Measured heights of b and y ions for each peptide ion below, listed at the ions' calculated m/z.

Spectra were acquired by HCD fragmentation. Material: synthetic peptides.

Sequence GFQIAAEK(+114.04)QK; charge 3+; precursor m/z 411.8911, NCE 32
<pre>
mz[788.426] = 1.00 [y6]
mz[717.389] = 0.81 [y5]
mz[517.309] = 0.65 [y3]
mz[646.352] = 0.56 [y4]
mz[205.097] = 0.46 [b2]
mz[333.156] = 0.40 [b3]
mz[147.113] = 0.26 [y1]
mz[275.171] = 0.26 [y2]
mz[359.198] = 0.08 [y5++]
mz[394.717] = 0.07 [y6++]
mz[446.240] = 0.06 [b4]
mz[901.510] = 0.06 [y7]
</pre>

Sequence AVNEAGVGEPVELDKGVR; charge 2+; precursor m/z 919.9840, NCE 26
<pre>
mz[1198.643] = 1.00 [y11]
mz[1012.579] = 0.76 [y9]
mz[1354.733] = 0.48 [y13]
mz[834.931] = 0.30 [y16++]
mz[1425.770] = 0.22 [y14]
mz[459.304] = 0.19 [y4]
mz[1141.621] = 0.16 [y10]
mz[542.257] = 0.15 [b6]
mz[641.325] = 0.14 [b7]
mz[713.388] = 0.14 [y14++]
mz[1297.711] = 0.14 [y12]
mz[414.198] = 0.12 [b4]
mz[827.389] = 0.12 [b9]
mz[677.870] = 0.11 [y13++]
mz[485.235] = 0.08 [b5]
mz[777.910] = 0.08 [y15++]
mz[285.156] = 0.07 [b3]
mz[574.331] = 0.06 [y5]
mz[687.415] = 0.06 [y6]
mz[331.209] = 0.05 [y3]
mz[816.457] = 0.05 [y7]
mz[599.825] = 0.04 [y11++]
mz[698.347] = 0.04 [b8]
mz[1664.849] = 0.04 [b17]
mz[175.119] = 0.03 [y1]
mz[649.359] = 0.03 [y12++]
mz[884.465] = 0.03 [y17++]
mz[1554.812] = 0.03 [y15]
mz[1668.855] = 0.03 [y16]
mz[171.113] = 0.02 [b2]
mz[506.793] = 0.02 [y9++]
mz[915.526] = 0.02 [y8]
mz[1380.664] = 0.02 [b14]
</pre>

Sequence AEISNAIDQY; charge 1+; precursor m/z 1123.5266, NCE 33
<pre>
mz[586.283] = 1.00 [b6]
mz[201.087] = 0.24 [b2]
mz[314.171] = 0.22 [b3]
mz[515.246] = 0.17 [b5]
mz[401.203] = 0.10 [b4]
mz[699.367] = 0.10 [b7]
mz[310.140] = 0.09 [y2]
mz[425.167] = 0.08 [y3]
mz[814.394] = 0.05 [b8]
mz[538.251] = 0.02 [y4]
mz[609.288] = 0.02 [y5]
</pre>

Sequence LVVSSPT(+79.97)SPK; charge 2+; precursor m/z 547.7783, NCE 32
<pre>
mz[213.160] = 1.00 [b2]
mz[882.397] = 0.64 [y8]
mz[783.328] = 0.41 [y7]
mz[696.296] = 0.16 [y6]
mz[331.198] = 0.15 [y3]
mz[244.166] = 0.09 [y2]
mz[312.228] = 0.09 [b3]
mz[981.465] = 0.07 [y9]
mz[147.113] = 0.06 [y1]
mz[609.264] = 0.04 [y5]
mz[399.260] = 0.02 [b4]
mz[441.702] = 0.02 [y8++]
</pre>

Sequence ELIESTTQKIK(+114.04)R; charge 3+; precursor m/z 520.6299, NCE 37
<pre>
mz[538.315] = 1.00 [y8++]
mz[658.436] = 0.86 [y4]
mz[602.836] = 0.77 [y9++]
mz[786.494] = 0.66 [y5]
mz[530.341] = 0.63 [y3]
mz[175.119] = 0.56 [y1]
mz[243.134] = 0.53 [b2]
mz[887.542] = 0.51 [y6]
mz[417.257] = 0.36 [y2]
mz[444.275] = 0.36 [y6++]
mz[494.799] = 0.29 [y7++]
mz[1075.622] = 0.21 [y8]
mz[988.590] = 0.16 [y7]
mz[1204.664] = 0.10 [y9]
mz[393.751] = 0.09 [y5++]
mz[329.722] = 0.05 [y4++]
</pre>

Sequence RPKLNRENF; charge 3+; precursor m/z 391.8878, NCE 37
<pre>
mz[254.161] = 1.00 [b2]
mz[382.256] = 0.99 [b3]
mz[679.316] = 0.67 [y5]
mz[504.789] = 0.60 [b8++]
mz[166.086] = 0.59 [y1]
mz[383.246] = 0.41 [b6++]
mz[447.767] = 0.33 [b7++]
mz[609.383] = 0.24 [b5]
mz[792.400] = 0.23 [y6]
mz[248.174] = 0.15 [b4++]
mz[565.273] = 0.15 [y4]
mz[495.340] = 0.10 [b4]
mz[920.495] = 0.10 [y7]
mz[1017.548] = 0.08 [y8]
mz[305.195] = 0.07 [b5++]
mz[340.162] = 0.05 [y5++]
</pre>

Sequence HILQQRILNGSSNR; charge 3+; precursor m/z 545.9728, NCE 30
<pre>
mz[693.384] = 1.00 [y12++]
mz[749.926] = 0.36 [y13++]
mz[251.150] = 0.20 [b2]
mz[636.842] = 0.11 [y11++]
mz[175.119] = 0.03 [y1]
mz[572.813] = 0.03 [y10++]
mz[634.290] = 0.03 [y6]
mz[364.234] = 0.02 [b3]
mz[388.730] = 0.02 [b6++]
mz[520.247] = 0.02 [y5]
mz[747.374] = 0.02 [y7]
mz[445.272] = 0.01 [b7++]
</pre>

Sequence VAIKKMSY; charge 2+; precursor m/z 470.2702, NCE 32
<pre>
mz[656.344] = 1.00 [y5]
mz[420.736] = 0.98 [y7++]
mz[182.081] = 0.67 [y1]
mz[171.113] = 0.55 [b2]
mz[528.249] = 0.54 [y4]
mz[769.428] = 0.53 [y6]
mz[385.217] = 0.46 [y6++]
mz[269.113] = 0.44 [y2]
mz[840.465] = 0.32 [y7]
mz[671.427] = 0.11 [b6]
mz[540.387] = 0.06 [b5]
mz[758.459] = 0.06 [b7]
mz[379.733] = 0.05 [b7++]
mz[400.154] = 0.05 [y3]
mz[284.197] = 0.04 [b3]
mz[328.675] = 0.04 [y5++]
mz[412.292] = 0.01 [b4]
</pre>

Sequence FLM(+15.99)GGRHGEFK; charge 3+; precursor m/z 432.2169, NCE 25
<pre>
mz[517.745] = 1.00 [y9++]
mz[574.287] = 0.41 [y10++]
mz[444.228] = 0.25 [y8++]
mz[294.181] = 0.13 [y2]
mz[261.160] = 0.10 [b2]
mz[501.235] = 0.08 [b9++]
mz[147.113] = 0.04 [y1]
mz[408.195] = 0.02 [b3]
mz[415.717] = 0.02 [y7++]
mz[480.245] = 0.01 [y4]
mz[617.304] = 0.01 [y5]
mz[887.448] = 0.01 [y8]
</pre>